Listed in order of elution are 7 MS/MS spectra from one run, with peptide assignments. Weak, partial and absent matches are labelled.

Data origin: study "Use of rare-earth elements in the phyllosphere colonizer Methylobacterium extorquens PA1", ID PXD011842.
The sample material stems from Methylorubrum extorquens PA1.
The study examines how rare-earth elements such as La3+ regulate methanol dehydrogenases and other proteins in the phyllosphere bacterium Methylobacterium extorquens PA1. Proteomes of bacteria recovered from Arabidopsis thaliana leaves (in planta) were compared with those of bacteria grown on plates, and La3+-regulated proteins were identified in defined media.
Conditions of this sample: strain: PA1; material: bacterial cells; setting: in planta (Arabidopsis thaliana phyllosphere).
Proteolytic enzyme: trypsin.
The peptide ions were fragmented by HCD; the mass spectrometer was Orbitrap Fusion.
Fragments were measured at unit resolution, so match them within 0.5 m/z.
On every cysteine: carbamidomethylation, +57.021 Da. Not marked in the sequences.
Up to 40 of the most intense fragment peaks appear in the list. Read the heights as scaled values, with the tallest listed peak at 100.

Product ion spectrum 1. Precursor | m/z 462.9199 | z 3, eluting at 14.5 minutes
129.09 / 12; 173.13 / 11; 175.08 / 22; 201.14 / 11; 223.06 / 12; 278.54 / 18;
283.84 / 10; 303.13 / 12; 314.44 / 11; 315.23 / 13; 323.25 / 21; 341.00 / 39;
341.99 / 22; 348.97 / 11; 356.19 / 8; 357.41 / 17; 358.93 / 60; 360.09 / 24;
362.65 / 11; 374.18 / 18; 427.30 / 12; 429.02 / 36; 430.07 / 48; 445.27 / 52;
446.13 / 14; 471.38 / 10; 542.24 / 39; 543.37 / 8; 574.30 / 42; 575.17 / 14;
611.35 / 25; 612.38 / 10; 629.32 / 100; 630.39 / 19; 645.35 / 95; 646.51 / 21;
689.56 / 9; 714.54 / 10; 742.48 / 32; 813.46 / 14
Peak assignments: 175.08: y(1) +R | 303.13: y(2) +K | 374.18: y(3) +A | 445.27: y(4) +A | 574.30: y(5) +E | 645.35: y(6) +A | 323.25: y(6)^2 | 356.19: b(3) +RQA | 542.24: b(5) +AD | 629.32: b(6) +S | 315.23: b(6)^2 | 742.48: b(7) +I | 813.46: b(8) +A | 129.09: a(1) | 427.30: b(4) or y(4)-H2O | 446.13: y(4) isotope | 543.37: b(5) isotope | 575.17: y(5) isotope | 630.39: b(6) isotope | 646.51: y(6) isotope
ID: RQAADSIAEAAKR
Estimated confidence: confident, 99%

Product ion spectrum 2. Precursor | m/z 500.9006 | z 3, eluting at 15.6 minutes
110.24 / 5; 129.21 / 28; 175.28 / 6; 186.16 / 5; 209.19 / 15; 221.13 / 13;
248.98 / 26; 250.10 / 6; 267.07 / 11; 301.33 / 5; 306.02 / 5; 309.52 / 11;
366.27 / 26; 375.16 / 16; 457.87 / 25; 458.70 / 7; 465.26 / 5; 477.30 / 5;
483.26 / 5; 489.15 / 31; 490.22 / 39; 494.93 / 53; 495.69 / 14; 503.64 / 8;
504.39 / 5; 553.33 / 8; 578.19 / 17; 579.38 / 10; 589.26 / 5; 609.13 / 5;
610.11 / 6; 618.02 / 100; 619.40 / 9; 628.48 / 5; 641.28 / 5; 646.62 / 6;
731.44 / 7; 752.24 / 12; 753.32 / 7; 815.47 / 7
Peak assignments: 375.16: y(3) +LSR | 490.22: y(4) +D | 309.52: y(5)^2 +K | 731.44: y(6) +I | 366.27: y(6)^2 | 503.64: y(8)^2 +CD | 589.26: y(10)^2 +GN | 618.02: y(11)^2 +G | 457.87: y(12)^3 +H | 267.07: b(2) +EH | 248.98: b(2)-H2O | 306.02: b(3)-H2O | 752.24: b(7)-H2O | 494.93: parent-H2O^3 | 753.32: b(7)-H2O isotope
ID: EHGGNCDIKDLSR
Estimated confidence: confident, 99%

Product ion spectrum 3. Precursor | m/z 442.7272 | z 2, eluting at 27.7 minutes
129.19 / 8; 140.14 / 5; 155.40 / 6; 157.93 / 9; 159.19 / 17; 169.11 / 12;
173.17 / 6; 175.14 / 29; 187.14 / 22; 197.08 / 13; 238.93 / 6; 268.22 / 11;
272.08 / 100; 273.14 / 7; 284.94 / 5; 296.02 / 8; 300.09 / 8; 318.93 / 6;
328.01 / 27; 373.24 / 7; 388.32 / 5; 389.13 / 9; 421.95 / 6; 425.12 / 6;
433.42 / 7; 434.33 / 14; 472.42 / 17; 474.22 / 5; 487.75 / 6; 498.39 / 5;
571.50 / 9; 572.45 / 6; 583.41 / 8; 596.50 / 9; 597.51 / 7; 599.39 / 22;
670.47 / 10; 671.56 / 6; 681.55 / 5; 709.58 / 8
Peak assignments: 175.14: y(1) +R | 272.08: y(2) +P | 599.39: y(5) +PDD | 300.09: y(5)^2 | 187.14: b(2) +VS | 498.39: b(5) +VPD | 169.11: b(2)-H2O | 268.22: b(3)-H2O | 159.19: a(2)
ID: VSVPDDPR
Estimated confidence: confident, 98%

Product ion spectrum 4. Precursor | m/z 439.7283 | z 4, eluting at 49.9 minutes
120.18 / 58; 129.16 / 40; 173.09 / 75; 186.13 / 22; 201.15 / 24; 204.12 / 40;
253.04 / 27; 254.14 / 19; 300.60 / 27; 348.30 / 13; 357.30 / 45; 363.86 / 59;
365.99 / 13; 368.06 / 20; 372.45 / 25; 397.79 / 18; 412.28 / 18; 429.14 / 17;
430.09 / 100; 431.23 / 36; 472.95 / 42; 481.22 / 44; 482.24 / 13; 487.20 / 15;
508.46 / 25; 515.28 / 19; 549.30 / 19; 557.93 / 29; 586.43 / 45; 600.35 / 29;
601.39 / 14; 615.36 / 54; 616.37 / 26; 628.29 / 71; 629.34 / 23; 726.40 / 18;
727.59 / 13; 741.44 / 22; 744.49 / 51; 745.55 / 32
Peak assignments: 204.12: y(2) +GK | 430.09: y(4) +PE | 615.36: y(6) +GK | 744.49: y(7) +E | 429.14: y(8)^2 +L | 472.95: y(9)^2 +S | 508.46: y(10)^2 +A | 481.22: b(4) | 628.29: b(5) +F | 741.44: b(6) +I | 129.16: y(1)-H2O | 186.13: y(2)-H2O | 412.28: y(4)-H2O | 726.40: y(7)-H2O | 201.15: a(2) | 120.18: imm. F | 431.23: y(4) isotope | 482.24: b(4) isotope | 616.37: y(6) isotope | 629.34: b(5) isotope | 745.55: y(7) isotope
ID: IDHDFIASLEGKPEGK
Estimated confidence: confident, 99%

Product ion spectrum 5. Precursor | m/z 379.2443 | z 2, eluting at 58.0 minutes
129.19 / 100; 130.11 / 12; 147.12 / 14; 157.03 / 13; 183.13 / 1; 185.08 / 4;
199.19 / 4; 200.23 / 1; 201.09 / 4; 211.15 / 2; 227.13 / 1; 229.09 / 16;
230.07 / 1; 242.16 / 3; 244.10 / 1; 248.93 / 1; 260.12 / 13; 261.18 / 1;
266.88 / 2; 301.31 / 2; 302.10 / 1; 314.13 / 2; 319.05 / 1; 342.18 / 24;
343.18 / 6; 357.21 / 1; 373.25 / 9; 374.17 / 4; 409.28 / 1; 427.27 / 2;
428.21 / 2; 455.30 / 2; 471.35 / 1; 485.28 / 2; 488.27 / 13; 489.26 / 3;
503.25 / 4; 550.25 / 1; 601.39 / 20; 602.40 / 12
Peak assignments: 147.12: y(1) +K | 260.12: y(2) +I | 373.25: y(3) +L | 488.27: y(4) +D | 601.39: y(5) +I | 157.03: b(2) +GV | 129.19: a(2) | 489.26: y(4) isotope
ID: GVIDLIK
Estimated confidence: confident, 98%

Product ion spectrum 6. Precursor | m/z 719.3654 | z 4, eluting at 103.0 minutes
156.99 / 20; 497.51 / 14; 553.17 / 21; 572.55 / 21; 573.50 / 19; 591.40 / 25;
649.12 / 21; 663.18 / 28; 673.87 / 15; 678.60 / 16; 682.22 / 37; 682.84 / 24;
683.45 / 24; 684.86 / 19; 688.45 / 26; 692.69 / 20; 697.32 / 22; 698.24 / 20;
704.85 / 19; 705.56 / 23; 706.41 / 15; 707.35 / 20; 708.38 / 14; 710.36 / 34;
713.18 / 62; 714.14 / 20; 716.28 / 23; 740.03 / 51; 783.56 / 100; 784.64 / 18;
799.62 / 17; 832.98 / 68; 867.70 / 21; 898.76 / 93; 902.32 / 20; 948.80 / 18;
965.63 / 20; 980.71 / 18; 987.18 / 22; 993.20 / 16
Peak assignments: 682.22: y(12)^2 | 740.03: y(13)^2 +D | 783.56: y(14)^2 +S | 832.98: y(15)^2 +V | 898.76: y(16)^2 +M | 553.17: b(6)
ID: NNPGGLLDQAVMVSDAFLDRGEIVSTR
Estimated confidence: fairly confident, 90%

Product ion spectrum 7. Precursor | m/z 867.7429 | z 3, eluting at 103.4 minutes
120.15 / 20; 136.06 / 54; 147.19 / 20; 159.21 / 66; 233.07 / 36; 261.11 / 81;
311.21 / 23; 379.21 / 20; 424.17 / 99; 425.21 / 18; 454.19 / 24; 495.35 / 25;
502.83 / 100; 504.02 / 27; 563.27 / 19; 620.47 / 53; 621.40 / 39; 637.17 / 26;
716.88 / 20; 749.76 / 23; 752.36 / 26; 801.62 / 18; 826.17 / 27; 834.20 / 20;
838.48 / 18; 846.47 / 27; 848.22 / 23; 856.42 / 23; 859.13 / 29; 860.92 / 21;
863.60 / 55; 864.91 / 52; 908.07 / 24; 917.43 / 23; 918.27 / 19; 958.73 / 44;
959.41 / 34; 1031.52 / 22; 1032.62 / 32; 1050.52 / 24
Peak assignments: 147.19: y(1) +K | 863.60: y(7) | 261.11: b(2) +LF | 846.47: y(7)-NH3 | 1032.62: y(8)-NH3 | 860.92: b(14)-H2O^2 | 233.07: a(2) | 495.35: a(4) | 424.17: y(3) or b(3) | 620.47: y(5) or b(5) | 120.15: imm. F | 136.06: imm. Y | 159.21: imm. W
ID: LFYVPSNEWGMDLWNEPVNYK
Estimated confidence: tentative, 45%
Also possible: LFYVPSNEWGMDIWNEPVNYK - tentative, 45%